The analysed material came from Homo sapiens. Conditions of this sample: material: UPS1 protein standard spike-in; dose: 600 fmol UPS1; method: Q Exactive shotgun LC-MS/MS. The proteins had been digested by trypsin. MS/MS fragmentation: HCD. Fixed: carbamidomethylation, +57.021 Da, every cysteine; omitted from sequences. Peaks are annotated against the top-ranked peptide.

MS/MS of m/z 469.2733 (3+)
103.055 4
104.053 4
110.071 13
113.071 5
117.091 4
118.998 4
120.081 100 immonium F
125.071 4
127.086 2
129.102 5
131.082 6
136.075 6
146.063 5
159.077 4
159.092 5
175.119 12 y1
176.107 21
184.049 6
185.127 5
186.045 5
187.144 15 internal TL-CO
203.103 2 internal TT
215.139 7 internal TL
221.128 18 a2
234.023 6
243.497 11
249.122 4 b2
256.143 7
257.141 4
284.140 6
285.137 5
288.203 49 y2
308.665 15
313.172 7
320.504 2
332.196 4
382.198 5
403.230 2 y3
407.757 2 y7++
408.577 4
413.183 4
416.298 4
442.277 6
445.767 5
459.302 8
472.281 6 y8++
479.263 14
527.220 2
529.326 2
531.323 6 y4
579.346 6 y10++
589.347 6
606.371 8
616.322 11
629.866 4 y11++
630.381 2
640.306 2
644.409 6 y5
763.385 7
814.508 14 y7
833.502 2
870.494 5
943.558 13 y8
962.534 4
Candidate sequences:
- FTTLEGLLKDIR | almost certain, 99%
Mods: none
Chemical formula: C64H108N16O19
Monoisotopic mass: 1404.7977 Da
Mass error: +0.3 ppm
Cleavages seen: 9 of 11
From protein: Zinc finger protein ZPR1 (ZPR1, O75312)
Residues: 351-362
Protein's organism: Homo sapiens
Neutral mass: 1404.798 Da
Order taken from the database: T3-L4, G6-L7